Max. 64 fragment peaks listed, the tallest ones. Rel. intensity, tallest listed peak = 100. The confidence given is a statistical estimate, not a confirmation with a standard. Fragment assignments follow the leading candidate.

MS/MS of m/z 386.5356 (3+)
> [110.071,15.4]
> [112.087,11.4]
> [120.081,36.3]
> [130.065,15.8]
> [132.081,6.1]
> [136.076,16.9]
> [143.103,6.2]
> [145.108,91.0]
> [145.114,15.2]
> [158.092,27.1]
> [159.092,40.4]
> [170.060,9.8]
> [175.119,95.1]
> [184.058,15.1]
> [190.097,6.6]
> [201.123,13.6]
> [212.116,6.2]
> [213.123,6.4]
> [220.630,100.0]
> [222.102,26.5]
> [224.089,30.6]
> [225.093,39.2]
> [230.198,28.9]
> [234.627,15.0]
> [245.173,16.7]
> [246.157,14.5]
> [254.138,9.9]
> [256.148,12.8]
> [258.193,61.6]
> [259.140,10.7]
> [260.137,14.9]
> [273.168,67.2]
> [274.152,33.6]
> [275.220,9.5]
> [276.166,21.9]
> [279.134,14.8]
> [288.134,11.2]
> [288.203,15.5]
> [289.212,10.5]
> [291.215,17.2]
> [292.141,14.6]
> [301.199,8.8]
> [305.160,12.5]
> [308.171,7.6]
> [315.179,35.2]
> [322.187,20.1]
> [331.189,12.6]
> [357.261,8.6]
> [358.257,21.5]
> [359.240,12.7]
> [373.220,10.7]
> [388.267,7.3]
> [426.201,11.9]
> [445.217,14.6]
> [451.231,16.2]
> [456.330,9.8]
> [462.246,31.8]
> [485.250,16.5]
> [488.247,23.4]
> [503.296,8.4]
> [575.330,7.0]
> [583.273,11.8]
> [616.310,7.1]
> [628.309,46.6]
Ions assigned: 175.119 y1; 276.166 y2; 462.246 y3; 575.330 y4; 331.189 b1; 234.627 b2^2; 583.273 b3; 292.141 b3^2; 158.092 y1-17; 259.140 y2-17; 445.217 y3-17; 110.071 imm H; 112.087 imm R-17; 159.092 imm W; 145.108 cleaved tag
Proposed peptide: [+144.1021]-WHDIWTR
Est. probability: 0.99
Formula: C52[13C]3H76N15[15N]O12; Calculated monoisotopic mass: 1156.5900 Da; Precursor mass error: -4.3 ppm; Matched intensity: 30%; Cleavages seen: 6 of 6; Measured neutral mass: 1156.585 Da; Residues the ladder does not order: none

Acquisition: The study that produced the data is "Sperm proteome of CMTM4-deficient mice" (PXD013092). The material is from Mus musculus. Digestion of the proteins employed trypsin. Which instrument? Q Exactive.